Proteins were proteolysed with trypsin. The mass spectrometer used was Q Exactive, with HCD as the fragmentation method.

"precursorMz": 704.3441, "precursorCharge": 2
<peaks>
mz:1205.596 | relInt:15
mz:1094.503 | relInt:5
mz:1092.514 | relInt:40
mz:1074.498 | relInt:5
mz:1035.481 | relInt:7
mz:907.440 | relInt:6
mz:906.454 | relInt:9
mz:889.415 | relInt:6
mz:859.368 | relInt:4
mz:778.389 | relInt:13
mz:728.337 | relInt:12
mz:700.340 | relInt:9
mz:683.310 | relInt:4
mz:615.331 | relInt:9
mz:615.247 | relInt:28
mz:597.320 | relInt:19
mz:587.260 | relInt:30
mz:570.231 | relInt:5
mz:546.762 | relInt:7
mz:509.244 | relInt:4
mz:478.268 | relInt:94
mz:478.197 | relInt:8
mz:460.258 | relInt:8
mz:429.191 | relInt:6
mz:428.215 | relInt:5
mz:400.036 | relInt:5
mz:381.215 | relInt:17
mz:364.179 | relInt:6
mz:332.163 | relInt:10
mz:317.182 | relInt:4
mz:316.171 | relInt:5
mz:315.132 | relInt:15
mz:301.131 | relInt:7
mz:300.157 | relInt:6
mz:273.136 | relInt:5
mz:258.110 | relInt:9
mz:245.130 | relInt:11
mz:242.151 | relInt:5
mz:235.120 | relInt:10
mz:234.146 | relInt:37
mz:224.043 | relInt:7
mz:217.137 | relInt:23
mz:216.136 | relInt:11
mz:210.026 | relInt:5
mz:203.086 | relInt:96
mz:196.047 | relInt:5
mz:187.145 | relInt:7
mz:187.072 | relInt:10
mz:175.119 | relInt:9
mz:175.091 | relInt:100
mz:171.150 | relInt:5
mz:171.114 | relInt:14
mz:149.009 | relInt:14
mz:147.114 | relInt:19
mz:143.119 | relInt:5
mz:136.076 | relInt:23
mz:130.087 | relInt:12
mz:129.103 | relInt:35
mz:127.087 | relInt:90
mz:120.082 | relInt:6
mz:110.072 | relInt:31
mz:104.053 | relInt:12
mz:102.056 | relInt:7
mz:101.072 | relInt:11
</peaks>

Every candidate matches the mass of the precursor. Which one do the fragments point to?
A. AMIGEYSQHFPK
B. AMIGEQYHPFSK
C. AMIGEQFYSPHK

AMIGEQYHPFSK, labeled B. Count the b and y ions that match: 8 for A, 12 for B and 9 for C.

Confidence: secure, 99%
Ion assignments:
ion	m/z
Imm-Q	101.07
Imm-E	102.06
Imm-M	104.05
Imm-H	110.07
Imm-F	120.08
y1-H2O	129.10
y1-NH3	130.09
Imm-Y	136.08
int. IG-CO	143.12
y1	147.11
int. IG	171.11
a2	175.09
int. GE	187.07
b2	203.09
y2-H2O	216.14
y2	234.15
int. HP	235.12
int. PF	245.13
int. EQ	258.11
int. YH-CO	273.14
int. IGE	300.16
int. YH	301.13
int. GEQ	315.13
b3	316.17
int. PFS	332.16
y3	381.22
int. IGEQ	428.22
int. QYH	429.19
y4-H2O	460.26
int. GEQY	478.20
y4	478.27
y8-H2O 2+	509.24
y9 2+	546.76
y5-H2O	597.32
y5	615.33
y6	778.39
y7	906.45
y9-H2O	1074.50
y9	1092.51
y10	1205.60